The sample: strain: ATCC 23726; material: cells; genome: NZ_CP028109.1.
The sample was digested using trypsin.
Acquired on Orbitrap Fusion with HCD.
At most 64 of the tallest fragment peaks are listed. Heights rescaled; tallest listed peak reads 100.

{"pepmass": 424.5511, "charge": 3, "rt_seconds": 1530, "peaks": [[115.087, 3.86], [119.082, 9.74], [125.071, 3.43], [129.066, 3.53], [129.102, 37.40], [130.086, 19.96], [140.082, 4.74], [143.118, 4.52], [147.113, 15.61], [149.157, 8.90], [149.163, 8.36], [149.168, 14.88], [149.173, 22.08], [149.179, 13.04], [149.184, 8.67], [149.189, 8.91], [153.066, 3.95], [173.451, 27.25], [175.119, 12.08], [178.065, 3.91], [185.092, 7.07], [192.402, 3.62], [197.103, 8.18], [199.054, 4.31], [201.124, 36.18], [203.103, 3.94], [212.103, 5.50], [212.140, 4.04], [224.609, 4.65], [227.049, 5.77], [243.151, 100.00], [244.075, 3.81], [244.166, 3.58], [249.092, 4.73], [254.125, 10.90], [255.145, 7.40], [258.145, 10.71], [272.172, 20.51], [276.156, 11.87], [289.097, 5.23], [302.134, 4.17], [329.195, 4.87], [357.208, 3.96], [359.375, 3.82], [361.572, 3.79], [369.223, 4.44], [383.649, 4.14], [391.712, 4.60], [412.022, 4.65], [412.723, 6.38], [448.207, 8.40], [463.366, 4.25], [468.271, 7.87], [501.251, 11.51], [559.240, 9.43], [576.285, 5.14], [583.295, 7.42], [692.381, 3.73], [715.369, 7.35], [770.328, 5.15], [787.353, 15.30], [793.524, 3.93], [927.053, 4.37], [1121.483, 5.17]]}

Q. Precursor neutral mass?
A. The calculation (m/z − 1.00728) × 3 returns 1270.631 Da.

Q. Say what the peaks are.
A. [(175.119, "y1"), (272.172, "y2"), (243.151, "y4++"), (357.208, "y6++"), (501.251, "y8++"), (559.240, "b4"), (787.353, "b6"), (255.145, "y2-NH3"), (468.271, "y4-NH3"), (583.295, "y5-NH3"), (412.723, "y7-NH3++"), (254.125, "b2-NH3"), (770.328, "b6-NH3")]

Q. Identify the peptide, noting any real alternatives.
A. NRC(cam)QLDGRPR (very strong)

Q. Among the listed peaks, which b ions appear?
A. b4 and b6.

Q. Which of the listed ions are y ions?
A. y1, y2, y4, y6 and y8.

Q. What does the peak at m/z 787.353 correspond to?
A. The ion b6 gives the peak at m/z 787.353; it corresponds to the first 6 residues (NRCQLD), charge 1+.

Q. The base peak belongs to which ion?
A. Peak at m/z 243.151, assigned y4++: the last 4 residues (GRPR), charge 2+.